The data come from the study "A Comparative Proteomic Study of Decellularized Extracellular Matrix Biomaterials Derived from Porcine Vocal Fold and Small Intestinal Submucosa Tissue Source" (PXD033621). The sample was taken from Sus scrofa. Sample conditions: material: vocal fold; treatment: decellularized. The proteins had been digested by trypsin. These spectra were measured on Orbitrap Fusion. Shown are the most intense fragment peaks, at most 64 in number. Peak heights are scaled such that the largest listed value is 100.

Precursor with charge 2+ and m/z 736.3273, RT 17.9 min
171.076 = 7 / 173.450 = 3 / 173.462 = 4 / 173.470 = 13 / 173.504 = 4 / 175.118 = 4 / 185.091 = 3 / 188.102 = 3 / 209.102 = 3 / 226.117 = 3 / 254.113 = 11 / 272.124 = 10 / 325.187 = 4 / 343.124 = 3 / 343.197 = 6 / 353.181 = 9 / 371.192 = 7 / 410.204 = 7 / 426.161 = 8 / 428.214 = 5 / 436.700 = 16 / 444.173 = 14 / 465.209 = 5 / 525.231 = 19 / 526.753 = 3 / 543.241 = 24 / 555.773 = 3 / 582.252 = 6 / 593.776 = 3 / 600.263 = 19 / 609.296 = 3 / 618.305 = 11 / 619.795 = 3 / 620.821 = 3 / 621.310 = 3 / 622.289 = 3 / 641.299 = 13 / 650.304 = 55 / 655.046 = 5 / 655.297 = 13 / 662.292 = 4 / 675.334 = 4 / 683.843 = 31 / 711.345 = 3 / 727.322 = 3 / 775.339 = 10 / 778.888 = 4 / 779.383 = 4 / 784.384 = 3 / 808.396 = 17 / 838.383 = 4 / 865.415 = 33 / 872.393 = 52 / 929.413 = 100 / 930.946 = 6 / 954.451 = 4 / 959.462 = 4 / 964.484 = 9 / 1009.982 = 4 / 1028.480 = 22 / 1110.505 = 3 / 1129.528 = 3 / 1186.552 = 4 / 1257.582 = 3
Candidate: GDP[Oxidation]GTVGPP[Oxidation]GPM[Oxidation]GER
Chance of being right: 0.65
Other possibilities: GDP[Oxidation]GTVGPP[Oxidation]GP[Oxidation]MGER [0.25]
The peaks do not settle the modification site.
Neutral mass: 1470.640 Da
Fragment annotation for the first candidate:
171.076,int(P[Oxidation]G)
175.118,y1
254.113,int(P[Oxidation]GT-H2O)
272.124,int(P[Oxidation]GT)
343.124,b4
371.192,int(P[Oxidation]GTV)
426.161,b5-H2O
428.214,int(P[Oxidation]GTVG)
436.700,y8^2
444.173,b5
465.209,y9^2
525.231,b6-H2O
543.241,b6
582.252,b7-H2O
593.776,y12^2
600.263,b7
618.305,y13-CH4SO^2
641.299,y13-H2O^2
650.304,y13^2
662.292,y6
711.345,y7-CH4SO
727.322,precursor-H2O^2
775.339,y7
808.396,y8-CH4SO
865.415,y9-CH4SO
872.393,y8
929.413,y9
964.484,y10-CH4SO
1028.480,y10
1129.528,y11
1186.552,y12